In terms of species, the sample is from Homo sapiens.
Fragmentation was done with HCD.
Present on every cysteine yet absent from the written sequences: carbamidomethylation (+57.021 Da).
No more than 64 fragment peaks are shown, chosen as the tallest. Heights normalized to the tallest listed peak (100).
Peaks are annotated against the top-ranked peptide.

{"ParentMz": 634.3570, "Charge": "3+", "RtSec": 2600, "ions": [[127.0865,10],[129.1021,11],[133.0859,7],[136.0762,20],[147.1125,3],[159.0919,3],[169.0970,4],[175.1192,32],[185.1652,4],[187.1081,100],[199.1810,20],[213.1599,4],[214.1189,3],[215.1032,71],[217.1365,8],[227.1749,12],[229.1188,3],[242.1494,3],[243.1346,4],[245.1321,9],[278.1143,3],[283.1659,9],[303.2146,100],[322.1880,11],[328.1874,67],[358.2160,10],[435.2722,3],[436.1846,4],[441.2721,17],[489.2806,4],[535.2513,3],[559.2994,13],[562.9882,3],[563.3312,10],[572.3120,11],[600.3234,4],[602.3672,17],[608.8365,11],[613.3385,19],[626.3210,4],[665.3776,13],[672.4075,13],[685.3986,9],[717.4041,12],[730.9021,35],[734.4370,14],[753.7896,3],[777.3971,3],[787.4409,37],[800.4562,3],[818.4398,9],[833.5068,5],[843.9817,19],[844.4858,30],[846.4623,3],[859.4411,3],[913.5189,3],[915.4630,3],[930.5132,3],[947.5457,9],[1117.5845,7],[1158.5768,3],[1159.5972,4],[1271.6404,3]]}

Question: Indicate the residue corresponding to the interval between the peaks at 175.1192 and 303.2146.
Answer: The distance between the peaks is 128.0954, which fits the residue mass of lysine (K), 128.0950.

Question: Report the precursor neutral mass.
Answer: In daltons, 1900.049, from (m/z − 1.00728) × 3.

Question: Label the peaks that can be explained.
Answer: 175.1192 -> y1 +R | 303.2146 -> y2 +K | 489.2806 -> y4 +AD | 602.3672 -> y5 +L | 818.4398 -> y7 +TD | 559.2994 -> y10^2 +GNK | 608.8365 -> y11^2 +V | 665.3776 -> y12^2 +L | 730.9021 -> y13^2 +M | 787.4409 -> y14^2 +I | 843.9817 -> y15^2 +I | 562.9882 -> y15^3 | 215.1032 -> b2 +DV | 328.1874 -> b3 +I | 441.2721 -> b4 +I | 572.3120 -> b5 +M | 685.3986 -> b6 +L | 600.3234 -> y11-17^2 | 187.1081 -> a2 | 185.1652 -> VI-28 internal | 199.1810 -> II-28 internal | 213.1599 -> VI internal | 217.1365 -> IM-28 internal | 227.1749 -> II internal | 229.1188 -> DL internal | 245.1321 -> IM internal | 358.2160 -> IIM internal | 844.4858 -> y15^2+i

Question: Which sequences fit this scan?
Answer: DVIIMLVGNKTDLADKR [99%]